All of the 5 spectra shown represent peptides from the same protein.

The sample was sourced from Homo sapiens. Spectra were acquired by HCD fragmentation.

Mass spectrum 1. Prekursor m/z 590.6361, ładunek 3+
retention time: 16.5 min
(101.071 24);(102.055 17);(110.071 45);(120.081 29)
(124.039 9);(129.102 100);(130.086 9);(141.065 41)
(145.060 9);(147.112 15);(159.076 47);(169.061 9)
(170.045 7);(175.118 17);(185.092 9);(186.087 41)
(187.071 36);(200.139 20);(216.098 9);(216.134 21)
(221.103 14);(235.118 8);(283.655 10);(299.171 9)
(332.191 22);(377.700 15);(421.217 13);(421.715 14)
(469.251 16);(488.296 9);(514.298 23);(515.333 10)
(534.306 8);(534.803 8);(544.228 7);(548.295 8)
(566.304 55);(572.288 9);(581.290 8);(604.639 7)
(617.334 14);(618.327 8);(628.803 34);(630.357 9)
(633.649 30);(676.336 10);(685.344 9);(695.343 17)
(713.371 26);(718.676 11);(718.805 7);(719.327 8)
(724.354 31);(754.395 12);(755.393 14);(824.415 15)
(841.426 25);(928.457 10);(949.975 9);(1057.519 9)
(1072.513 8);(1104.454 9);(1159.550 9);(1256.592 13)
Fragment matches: y1 +K (147.112), y3 +GQ (332.191), y4 +H (469.251), y5 +P (566.304), y5++ (283.655), y6 +F (713.371), y7 +Q (841.426), y7++ (421.217), y8 +S (928.457), y10 +GS (1072.513), y11 +S (1159.550), y12 +P (1256.592), y12++ (628.803), y13++ +L (685.344), b2 +SK (216.134), b5 +GQL (514.298), b8 +PSG (755.393), b9++ +S (421.715), b11 +SQ (1057.519), y1-H2O (129.102), y1-NH3 (130.086), y13-H2O++ (676.336), b9-H2O (824.415), internal-GQL (299.171), imm(Q) (101.071), imm(H) (110.071), imm(F) (120.081)
Candidate: SKGQLPSGSSQFPHGQK [confident, 99%]

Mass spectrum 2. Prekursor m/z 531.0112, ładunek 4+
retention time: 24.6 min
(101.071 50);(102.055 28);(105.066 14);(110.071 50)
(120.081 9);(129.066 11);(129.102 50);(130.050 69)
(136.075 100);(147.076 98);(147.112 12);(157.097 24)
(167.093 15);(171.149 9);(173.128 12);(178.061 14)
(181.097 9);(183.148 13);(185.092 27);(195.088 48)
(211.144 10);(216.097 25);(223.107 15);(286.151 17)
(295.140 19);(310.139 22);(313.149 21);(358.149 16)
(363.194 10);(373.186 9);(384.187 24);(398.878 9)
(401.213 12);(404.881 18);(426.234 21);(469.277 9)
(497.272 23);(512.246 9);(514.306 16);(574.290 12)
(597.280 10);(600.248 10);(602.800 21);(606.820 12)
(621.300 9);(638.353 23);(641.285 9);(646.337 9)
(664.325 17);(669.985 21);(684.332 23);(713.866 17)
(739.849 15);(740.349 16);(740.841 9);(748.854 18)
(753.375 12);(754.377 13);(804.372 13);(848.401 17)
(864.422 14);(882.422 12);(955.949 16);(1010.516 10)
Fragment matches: y1 +Q (147.076), y2 +Y (310.139), y5 +KIS (638.353), y6 +N[Deamidated] (753.375), y7 +E (882.422), y8 +K (1010.516), y9++ +H (574.290), y10++ +G (602.800), y11++ +Y (684.332), y12++ +E (748.854), y14++ +AQ (848.401), y16++ +SQ (955.949), y17+++ +P (669.985), b2 +IP (211.144), b4 +SQ (426.234), b5 +A (497.272), b7 +QE (754.377), y1-H2O (129.066), y1-NH3 (130.050), y12-H2O++ (739.849), y13-NH3++ (804.372), a2 (183.148), a5 (469.277), internal-PS-CO (157.097), internal-GH-CO (167.093), internal-PS (185.092), internal-GH (195.088), internal-SQ (216.097), internal-PSQ-H2O (295.140), internal-PSQ (313.149), internal-YGH (358.149), internal-PSQA (384.187), internal-PSQAQ (512.246), internal-PSQAQE (641.285), imm(Q) (101.071), imm(E) (102.055), imm(H) (110.071), imm(Y) (136.075), y12-H2O++ isotope (740.349)
Candidate: IPSQAQEYGHKEN[Deamidated]KISYQ [confident, 99%]

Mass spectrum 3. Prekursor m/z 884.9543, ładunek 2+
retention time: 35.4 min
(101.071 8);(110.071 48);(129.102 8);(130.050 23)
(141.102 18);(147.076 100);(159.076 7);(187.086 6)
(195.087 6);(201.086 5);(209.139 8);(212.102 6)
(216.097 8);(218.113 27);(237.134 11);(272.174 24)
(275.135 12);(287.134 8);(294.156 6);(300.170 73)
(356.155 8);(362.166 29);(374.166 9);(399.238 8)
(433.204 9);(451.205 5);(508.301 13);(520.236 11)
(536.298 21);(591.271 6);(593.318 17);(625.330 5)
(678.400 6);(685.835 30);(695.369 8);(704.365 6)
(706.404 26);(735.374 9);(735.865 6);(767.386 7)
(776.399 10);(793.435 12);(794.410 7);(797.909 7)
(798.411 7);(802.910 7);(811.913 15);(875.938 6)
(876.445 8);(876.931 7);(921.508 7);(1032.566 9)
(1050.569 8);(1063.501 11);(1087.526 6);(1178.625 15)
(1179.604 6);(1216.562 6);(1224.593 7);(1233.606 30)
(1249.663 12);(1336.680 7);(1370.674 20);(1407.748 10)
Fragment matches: y1 +Q (147.076), y2 +A (218.113), y3 +G (275.135), y4 +S (362.166), y5 +A (433.204), y6 +S (520.236), y7 +A (591.271), y11 (1063.501), y13 +GL (1233.606), y14 +H (1370.674), y14++ (685.835), y15++ +V (735.374), b2 +LW (300.170), b3 +V (399.238), b4 +H (536.298), b5 +G (593.318), b6 +L (706.404), b7 +S (793.435), b9 +KE (1050.569), b10 +Q (1178.625), b11 +A (1249.663), b11++ (625.330), b12 +S (1336.680), b13 +A (1407.748), b13++ (704.365), b15++ +SG (776.399), b16++ +A (811.913), y1-NH3 (130.050), y2-NH3 (201.086), y13-NH3 (1216.562), b9-H2O (1032.566), b13-H2O++ (695.369), b15-H2O++ (767.386), b16-H2O++ (802.910), a2 (272.174), a4 (508.301), precursor-H2O++ (875.938), precursor-NH3++ (876.445), internal-AS (159.076), internal-HG (195.087), internal-VH-CO (209.139), internal-ASG (216.097), internal-VH (237.134), internal-QAS (287.134), internal-VHG (294.156), imm(Q) (101.071), imm(H) (110.071)
Candidate: LWVHGLSKEQASASGAQ [confident, 99%]

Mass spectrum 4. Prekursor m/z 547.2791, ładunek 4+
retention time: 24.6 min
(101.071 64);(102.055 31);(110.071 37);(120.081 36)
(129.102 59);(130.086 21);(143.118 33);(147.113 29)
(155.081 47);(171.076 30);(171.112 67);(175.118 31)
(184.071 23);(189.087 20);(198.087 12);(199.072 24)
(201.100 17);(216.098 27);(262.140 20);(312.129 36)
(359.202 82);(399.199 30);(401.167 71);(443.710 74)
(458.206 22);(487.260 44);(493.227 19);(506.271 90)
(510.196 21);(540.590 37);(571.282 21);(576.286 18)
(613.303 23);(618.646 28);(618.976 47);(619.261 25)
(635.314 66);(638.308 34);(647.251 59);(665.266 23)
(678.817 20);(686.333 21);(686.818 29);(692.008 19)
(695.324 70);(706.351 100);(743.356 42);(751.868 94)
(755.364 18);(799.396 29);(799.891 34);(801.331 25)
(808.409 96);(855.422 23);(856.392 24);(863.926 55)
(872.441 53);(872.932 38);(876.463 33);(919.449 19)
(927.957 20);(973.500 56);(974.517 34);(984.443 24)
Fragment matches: y1 +K (147.113), y2 +D (262.140), y3 +H (399.199), y7 (856.392), y8 +Q (984.443), y10++ +YK (638.308), y11++ +N (695.324), y12++ +L (751.868), y13++ +L (808.409), y14++ +Q (872.441), b2 +LG (171.112), b6 (571.282), y1-H2O (129.102), y1-NH3 (130.086), y11-H2O++ (686.333), y11-NH3++ (686.818), y12-NH3++ (743.356), y13-H2O++ (799.396), y13-NH3++ (799.891), y14-NH3++ (863.926), y15-NH3++ (927.957), a2 (143.118), imm(Q) (101.071), imm(E) (102.055), imm(H) (110.071)
Candidate: LGGSQQLLNYKQEGRDHDK [confident, 99%]

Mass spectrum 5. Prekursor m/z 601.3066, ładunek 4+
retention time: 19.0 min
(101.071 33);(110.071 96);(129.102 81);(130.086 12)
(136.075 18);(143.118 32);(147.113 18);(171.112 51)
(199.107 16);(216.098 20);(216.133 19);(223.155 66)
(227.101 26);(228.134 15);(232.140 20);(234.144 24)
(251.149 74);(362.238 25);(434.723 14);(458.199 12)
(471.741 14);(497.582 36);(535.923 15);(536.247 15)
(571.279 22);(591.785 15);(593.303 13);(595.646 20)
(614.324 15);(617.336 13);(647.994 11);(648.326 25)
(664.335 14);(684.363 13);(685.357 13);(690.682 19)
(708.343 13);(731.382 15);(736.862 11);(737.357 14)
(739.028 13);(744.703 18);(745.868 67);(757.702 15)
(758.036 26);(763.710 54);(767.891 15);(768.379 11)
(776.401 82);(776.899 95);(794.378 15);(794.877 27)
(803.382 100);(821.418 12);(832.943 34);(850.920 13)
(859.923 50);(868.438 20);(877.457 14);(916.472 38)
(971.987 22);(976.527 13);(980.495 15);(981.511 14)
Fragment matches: y1 +K (147.113), y2 +S (234.144), y3 +K (362.238), y5 +HD (614.324), y8++ +GRD (471.741), y11++ +KQE (664.335), y12++ +Y (745.868), y12+++ (497.582), y13++ +N[Deamidated] (803.382), y13+++ (535.923), y14++ +L (859.923), y15++ +L (916.472), y16++ +Q (980.495), y19+++ +GSQ (744.703), y20+++ +G (763.710), b2 +LG (171.112), b3 +G (228.134), b6 +SQQ (571.279), b7 +L (684.363), y1-H2O (129.102), y1-NH3 (130.086), y2-H2O (216.133), y12-H2O++ (736.862), y12-NH3++ (737.357), y13-H2O++ (794.378), y14-H2O++ (850.920), y16-NH3++ (971.987), a2 (143.118), internal-SQ (216.098), internal-EGRD (458.199), imm(Q) (101.071), imm(H) (110.071), imm(Y) (136.075), y13-H2O++ isotope (794.877)
Candidate: LGGSQQLLN[Deamidated]YKQEGRDHDKSK [confident, 99%]

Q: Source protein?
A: Semenogelin-2 (SEMG2, Q02383).

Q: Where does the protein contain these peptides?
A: SKGQLPSGSSQFPHGQK (28-44), LGGSQQLLNYKQEGRDHDK (100-118), LGGSQQLLNYKQEGRDHDKSK (100-120), LWVHGLSKEQASASGAQ (166-182), IPSQAQEYGHKENKISYQ (392-409).

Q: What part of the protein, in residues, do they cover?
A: 13%, that is 73 of 582 residues.